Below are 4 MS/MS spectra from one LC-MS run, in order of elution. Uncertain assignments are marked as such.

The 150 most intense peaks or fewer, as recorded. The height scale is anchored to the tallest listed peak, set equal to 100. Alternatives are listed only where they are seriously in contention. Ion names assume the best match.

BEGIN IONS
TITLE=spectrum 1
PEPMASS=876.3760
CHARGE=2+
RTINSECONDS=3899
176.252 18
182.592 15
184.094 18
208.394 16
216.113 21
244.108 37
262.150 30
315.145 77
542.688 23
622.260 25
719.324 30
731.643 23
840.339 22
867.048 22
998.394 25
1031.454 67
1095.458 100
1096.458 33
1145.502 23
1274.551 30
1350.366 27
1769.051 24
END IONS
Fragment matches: y2 +SR at 262.150 | y5 +C(cam)AE at 622.260 | y7 +M(ox)A at 840.339 | y9 +SA at 998.394 | y10 +P at 1095.458 | b2 +GW at 244.108 | b3 +A at 315.145 | y10-CH4SO at 1031.454 | y11-CH4SO at 1145.502 | a2 at 216.113 | y10 M+1 at 1096.458
Interpretation: GWAVENPSAM(ox)AC(cam)AESR
Estimated probability: 90%
Competing matches: none found
Bonds covered: 7 of 15 | Order not shown by the fragments: G1-W2, V4-N6, S8-A9, M10-A11, C12-E14, S15-R16

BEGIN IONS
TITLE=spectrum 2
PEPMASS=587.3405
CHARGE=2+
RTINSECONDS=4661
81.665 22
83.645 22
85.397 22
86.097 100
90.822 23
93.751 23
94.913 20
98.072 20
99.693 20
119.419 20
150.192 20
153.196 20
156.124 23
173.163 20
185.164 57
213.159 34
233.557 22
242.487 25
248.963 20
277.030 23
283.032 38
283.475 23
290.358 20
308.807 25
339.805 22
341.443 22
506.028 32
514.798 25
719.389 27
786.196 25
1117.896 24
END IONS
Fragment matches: y7 at 719.389 | b2 +LV at 213.159 | a2 at 185.164 | imm L/I at 86.097
Interpretation: LVLELSGESVK
Estimated probability: 60%
Competing matches: none found

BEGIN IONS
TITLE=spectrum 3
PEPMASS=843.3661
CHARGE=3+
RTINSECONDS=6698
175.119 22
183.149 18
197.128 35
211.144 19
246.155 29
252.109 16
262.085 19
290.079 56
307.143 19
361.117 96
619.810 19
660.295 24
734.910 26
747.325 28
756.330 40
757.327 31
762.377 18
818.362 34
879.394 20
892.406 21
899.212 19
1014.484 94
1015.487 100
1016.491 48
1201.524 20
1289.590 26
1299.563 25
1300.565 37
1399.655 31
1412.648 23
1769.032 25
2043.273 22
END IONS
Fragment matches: y2 +C(cam)K at 307.143 | y7 at 892.406 | y12 at 1399.655 | b2 +C(cam)E at 290.079 | b3 +A at 361.117 | y5-H2O at 660.295 | a2 at 262.085
Interpretation: C(cam)EAFGWNTYVVDGHDVEELC(cam)K
Estimated probability: 90%
Competing matches: none found
Bonds covered: 5 of 20 | Order not shown by the fragments: C1-E2, F4-Y9, V10-H14, D15-L19, C20-K21

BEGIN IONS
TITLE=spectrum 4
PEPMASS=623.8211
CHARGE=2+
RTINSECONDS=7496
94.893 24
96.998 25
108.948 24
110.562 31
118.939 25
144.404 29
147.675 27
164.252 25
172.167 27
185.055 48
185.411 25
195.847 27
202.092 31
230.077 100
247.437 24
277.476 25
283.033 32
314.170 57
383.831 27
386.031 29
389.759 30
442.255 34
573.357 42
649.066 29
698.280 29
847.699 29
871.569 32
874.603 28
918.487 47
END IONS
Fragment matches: y5 at 573.357 | y8 +DMV at 918.487 | b2 +DN at 230.077
Interpretation: DNVDMVLEALK
Estimated probability: 90%
Competing matches: none found
Bonds covered: 3 of 10 | Order not shown by the fragments: D1-N2, D4-V6, L7-K11

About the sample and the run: The sample analysed here came from Sparus aurata. Sample details: material: liver; trial: net handling; time: 45 days. Proteolysis was carried out with trypsin. Mass spectrometer used: Q Exactive.